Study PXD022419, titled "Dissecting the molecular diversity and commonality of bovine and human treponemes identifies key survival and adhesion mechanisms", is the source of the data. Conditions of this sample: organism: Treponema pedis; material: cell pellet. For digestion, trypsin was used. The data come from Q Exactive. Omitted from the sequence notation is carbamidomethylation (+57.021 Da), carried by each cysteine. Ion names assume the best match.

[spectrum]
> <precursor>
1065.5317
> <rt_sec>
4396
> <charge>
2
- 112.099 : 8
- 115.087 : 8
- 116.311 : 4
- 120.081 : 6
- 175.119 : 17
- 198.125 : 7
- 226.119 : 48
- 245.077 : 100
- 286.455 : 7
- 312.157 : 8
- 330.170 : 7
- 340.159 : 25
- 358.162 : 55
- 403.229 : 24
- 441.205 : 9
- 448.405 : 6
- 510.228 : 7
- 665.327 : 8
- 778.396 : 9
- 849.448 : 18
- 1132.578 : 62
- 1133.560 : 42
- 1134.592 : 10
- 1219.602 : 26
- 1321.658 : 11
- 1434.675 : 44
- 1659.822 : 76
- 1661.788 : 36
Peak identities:
y1 +R 175.119
y3 +VE 403.229
y5 +FD 665.327
y6 +I 778.396
y7 +A 849.448
y9 +PW 1132.578
y10 +S 1219.602
y12 +NT 1434.675
y14 +PQ 1659.822
b2 +ED 245.077
b3 +L 358.162
a3 330.170
PQ-CO internal 198.125
PQ internal 226.119
PQN internal 340.159
imm. F 120.081
Proposed sequence: EDLIPQNTSPWAIFDVER 99%
Modifications: none
Molecular formula: C96H144N24O31
Mass error: +2.8 ppm
Matched intensity: 77%
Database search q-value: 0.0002
Residues the ladder does not order: E1-D2, P5-Q6, N7-T8, P10-W11, F14-D15, V16-E17